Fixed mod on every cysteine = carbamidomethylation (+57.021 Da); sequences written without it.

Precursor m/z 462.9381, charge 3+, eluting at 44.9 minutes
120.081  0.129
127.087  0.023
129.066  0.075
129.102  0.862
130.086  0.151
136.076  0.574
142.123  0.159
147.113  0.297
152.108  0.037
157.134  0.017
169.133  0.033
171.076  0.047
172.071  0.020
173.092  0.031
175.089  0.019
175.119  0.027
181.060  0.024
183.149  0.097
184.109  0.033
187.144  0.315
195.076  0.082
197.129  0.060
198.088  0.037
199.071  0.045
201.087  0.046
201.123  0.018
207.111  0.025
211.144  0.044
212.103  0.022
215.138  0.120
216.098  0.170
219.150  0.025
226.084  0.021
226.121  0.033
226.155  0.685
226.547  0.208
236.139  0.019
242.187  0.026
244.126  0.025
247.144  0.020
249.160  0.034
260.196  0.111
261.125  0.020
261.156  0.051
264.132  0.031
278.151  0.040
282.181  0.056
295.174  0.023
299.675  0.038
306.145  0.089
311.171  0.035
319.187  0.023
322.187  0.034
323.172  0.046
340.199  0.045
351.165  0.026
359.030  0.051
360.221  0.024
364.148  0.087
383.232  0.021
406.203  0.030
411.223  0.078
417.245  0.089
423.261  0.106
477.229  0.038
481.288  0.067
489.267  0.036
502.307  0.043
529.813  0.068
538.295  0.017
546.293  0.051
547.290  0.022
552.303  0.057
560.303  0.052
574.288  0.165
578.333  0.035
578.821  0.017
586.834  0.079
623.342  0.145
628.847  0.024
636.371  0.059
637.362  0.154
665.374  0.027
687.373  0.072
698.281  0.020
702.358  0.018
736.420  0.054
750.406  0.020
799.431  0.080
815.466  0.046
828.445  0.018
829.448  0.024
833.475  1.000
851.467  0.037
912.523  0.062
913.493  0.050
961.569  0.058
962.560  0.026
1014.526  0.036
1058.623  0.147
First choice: ITNPKPIAEYIK
Assignment confidence: 99%
Modifications: none | Calculated mass: 1385.7919 Da | Precursor mass error: +0.4 ppm | Matched intensity: 73% | Bonds covered: 11 of 11 | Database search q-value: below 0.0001 | Taxon: Fervidobacterium pennivorans | Precursor neutral mass: 1385.792 Da | Order not shown by the fragments: none
Annotation:
- y7+, 833.475
- y1-H2O+, 129.102
- int PK, 226.155
- immonium Y, 136.076
- a2+, 187.144
- y1+, 147.113
- int TN, 216.098
- int PIAEY, 574.288
- y11++, 637.362
- y1-NH3+, 130.086
- y9+, 1058.623
- y5+, 623.342
- b2+, 215.138
- y2+, 260.196
- y3+, 423.261
- int PI-CO, 183.149
- y7++, 417.245
- int AEY, 364.148
- y10++, 586.834
- int PIAE, 411.223
- int PIAEYI, 687.373
- y9++, 529.813
- y8++, 481.288
- b2-H2O+, 197.129
- int PKPIAE, 636.371
- y8+, 961.569
- y4+, 552.303
- int PIA, 282.181
- y6+, 736.420
- int AE, 201.087
- y7-H2O+, 815.466
- int NPK, 340.199
- int PI, 211.144
- int TN-H2O, 198.088
- b3-H2O+, 311.171
- y10-NH3++, 578.333
- int NP-CO, 184.109
- int AE-CO, 173.092
- y2-H2O+, 242.187
- y11-NH3++, 628.847
- int NP, 212.103

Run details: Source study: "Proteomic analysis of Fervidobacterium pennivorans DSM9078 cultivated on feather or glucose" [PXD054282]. Taxonomy: Fervidobacterium pennivorans DSM 9078. Experimental condition: strain: DSM 9078; genome: CP003260. Digestion: trypsin. Mass spectrometer used: Orbitrap Exploris 480.